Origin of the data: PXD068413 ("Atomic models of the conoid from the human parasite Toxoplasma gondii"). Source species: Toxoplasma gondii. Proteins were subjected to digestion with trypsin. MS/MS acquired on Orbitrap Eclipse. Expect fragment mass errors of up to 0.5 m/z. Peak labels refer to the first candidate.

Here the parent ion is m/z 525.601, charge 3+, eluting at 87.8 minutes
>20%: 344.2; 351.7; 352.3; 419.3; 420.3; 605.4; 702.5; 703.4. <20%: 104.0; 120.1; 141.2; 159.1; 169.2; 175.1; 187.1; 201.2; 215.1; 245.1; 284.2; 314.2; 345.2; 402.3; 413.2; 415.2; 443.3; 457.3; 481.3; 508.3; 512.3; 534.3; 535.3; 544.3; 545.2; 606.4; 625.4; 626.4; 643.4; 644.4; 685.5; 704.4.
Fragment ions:
| m/z | ion |
|---|---|
| 175.1 | y1 |
| 419.3 | y3 |
| 534.3 | y4 |
| 605.4 | y5 |
| 702.5 | y6 |
| 351.7 | y6++ |
| 215.1 | b2 |
| 344.2 | b3 |
| 443.3 | b4 |
| 643.4 | b6 |
| 402.3 | y3-NH3 |
| 685.5 | y6-NH3 |
| 625.4 | b6-H2O |
| 512.3 | b10-H2O++ |
| 187.1 | a2 |
| 415.2 | a4 |
| 104.0 | immonium M |
| 120.1 | immonium F |
| 420.3 | y3 isotope |
| 535.3 | y4 isotope |
| 606.4 | y5 isotope |
| 626.4 | b6-H2O isotope |
| 644.4 | b6 isotope |
| 703.4 | y6 isotope |
Candidate: VDEVLSMVPADPFR - 0.99
Modifications: none | Calculated mass: 1573.7810 Da | Intensity explained: 77% | Bond coverage: 9 of 13 | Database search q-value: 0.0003 | From protein: Dense granule protein GRA12 (GRA12, S8GHD8) | Position in protein: 252-265 | Taxon: Toxoplasma gondii | Precursor neutral mass: 1573.781 Da